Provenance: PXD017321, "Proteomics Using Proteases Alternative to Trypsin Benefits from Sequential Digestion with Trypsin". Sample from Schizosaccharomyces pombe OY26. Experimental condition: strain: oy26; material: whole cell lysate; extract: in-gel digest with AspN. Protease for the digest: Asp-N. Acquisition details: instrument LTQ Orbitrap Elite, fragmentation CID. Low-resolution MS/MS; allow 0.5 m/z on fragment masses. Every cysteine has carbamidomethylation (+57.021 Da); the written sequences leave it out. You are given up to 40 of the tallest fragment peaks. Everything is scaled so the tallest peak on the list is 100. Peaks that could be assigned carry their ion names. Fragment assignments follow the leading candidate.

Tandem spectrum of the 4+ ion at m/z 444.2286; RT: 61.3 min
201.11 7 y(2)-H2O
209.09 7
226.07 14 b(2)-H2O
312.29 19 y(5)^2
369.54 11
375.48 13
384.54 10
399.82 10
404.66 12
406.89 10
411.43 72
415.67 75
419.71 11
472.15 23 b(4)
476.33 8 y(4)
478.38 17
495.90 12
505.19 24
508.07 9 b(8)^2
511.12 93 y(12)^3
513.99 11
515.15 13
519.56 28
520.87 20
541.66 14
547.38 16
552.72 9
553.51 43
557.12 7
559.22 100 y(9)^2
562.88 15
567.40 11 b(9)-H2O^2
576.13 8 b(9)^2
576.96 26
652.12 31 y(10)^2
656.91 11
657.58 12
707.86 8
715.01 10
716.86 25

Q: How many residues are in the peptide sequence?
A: Residue count: 14.

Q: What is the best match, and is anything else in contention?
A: DKVEWAREHFEKTV (prob. 0.99)